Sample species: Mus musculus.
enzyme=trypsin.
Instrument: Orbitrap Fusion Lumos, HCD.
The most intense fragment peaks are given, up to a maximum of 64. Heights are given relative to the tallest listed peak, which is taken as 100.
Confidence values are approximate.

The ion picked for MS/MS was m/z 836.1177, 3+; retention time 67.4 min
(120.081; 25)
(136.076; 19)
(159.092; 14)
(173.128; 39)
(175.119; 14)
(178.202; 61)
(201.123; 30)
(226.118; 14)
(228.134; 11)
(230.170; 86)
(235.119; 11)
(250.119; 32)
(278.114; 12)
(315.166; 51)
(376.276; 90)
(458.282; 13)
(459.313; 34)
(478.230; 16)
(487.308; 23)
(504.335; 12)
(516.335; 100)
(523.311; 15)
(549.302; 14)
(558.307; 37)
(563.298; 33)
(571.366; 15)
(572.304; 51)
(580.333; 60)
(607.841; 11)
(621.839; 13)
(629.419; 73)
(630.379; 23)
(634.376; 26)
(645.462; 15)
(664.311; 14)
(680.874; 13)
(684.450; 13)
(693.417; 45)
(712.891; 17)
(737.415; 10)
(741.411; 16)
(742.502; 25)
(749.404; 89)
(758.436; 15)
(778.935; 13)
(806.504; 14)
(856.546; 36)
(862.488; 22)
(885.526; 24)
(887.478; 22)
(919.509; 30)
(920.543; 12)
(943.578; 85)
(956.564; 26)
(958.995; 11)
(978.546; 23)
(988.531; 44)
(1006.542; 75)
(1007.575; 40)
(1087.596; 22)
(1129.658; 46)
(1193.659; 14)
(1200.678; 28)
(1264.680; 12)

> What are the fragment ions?
376.28 is y1 +K[+229.1629], 523.31 is y2 +M[+15.9949], 1264.68 is y9, 487.31 is b3 +[+229.1629]-GSI, 634.38 is b4 +F, 749.40 is b5 +N[+0.9840], 862.49 is b6 +L, 919.51 is b7 +G, 1006.54 is b8 +S, 572.30 is b9++ +H, 621.84 is b10++ +V, 630.38 is y4-CH4SO, 758.44 is y5-CH4SO, 887.48 is y6-CH4SO, 1087.60 is y8-CH4SO, 1200.68 is y9-CH4SO, 988.53 is b8-H2O, 563.30 is b9-H2O++, 712.89 is b12-H2O++, 459.31 is a3, 978.55 is a8, 120.08 is F immonium, 230.17 is cleaved tag

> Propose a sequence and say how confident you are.
[+229.1629]-GSIFN[+0.9840]LGSHVLSLEQGNM[+15.9949]K[+229.1629]
P(correct): 98%

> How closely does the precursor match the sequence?
Compared with the calculated m/z (836.1174), the error amounts to +0.4 ppm.

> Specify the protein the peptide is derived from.
Pregnancy zone protein (Pzp, Q61838), residues 502 to 520.

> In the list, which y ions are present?
y1, y2 and y9.